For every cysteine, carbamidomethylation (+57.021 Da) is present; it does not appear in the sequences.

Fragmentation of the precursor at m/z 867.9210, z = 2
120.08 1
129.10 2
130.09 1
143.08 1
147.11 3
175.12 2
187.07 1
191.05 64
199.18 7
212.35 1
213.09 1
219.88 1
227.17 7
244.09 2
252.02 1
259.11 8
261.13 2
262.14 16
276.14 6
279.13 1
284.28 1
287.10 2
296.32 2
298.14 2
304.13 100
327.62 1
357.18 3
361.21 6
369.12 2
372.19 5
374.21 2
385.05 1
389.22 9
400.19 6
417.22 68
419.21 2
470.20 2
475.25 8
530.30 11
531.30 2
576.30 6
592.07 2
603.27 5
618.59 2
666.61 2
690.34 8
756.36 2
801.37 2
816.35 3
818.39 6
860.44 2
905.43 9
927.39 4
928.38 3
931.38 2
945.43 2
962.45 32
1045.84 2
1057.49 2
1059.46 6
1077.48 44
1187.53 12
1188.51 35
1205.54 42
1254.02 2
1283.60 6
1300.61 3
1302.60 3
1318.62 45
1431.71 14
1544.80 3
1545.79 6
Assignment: (carb)-M(ox)ILIQDGSQNTNVDK (99%)
Formula: C70H119N21O28S | Share of listed intensity explained: 86% | Protein's organism: Homo sapiens | Observed mass: 1733.827 Da
Ion assignments:
* 129.10 = y1-H2O
* 130.09 = y1-NH3
* 147.11 = y1
* 191.05 = b1
* 199.18 = int. IL-CO
* 227.17 = int. IL
* 244.09 = int. QD
* 262.14 = y2
* 276.14 = a2
* 304.13 = b2
* 357.18 = int. IQD
* 361.21 = y3
* 389.22 = a3
* 417.22 = b3
* 475.25 = y4
* 530.30 = b4
* 576.30 = y5
* 603.27 = y11++
* 690.34 = y6
* 756.36 = b6-NH3
* 801.37 = y7-NH3
* 818.39 = y7
* 905.43 = y8
* 945.43 = y9-NH3
* 962.45 = y9
* 1059.46 = y10-H2O
* 1077.48 = y10
* 1187.53 = y11-H2O
* 1188.51 = y11-NH3
* 1205.54 = y11
* 1300.61 = y12-H2O
* 1318.62 = y12
* 1431.71 = y13
* 1544.80 = y14

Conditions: Sample source (organism): Homo sapiens. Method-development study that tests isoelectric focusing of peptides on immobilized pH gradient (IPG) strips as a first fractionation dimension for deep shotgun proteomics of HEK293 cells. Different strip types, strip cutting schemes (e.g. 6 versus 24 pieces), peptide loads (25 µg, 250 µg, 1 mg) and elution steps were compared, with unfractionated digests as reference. Protease for the digest: trypsin. The experiment used HCD for fragmentation.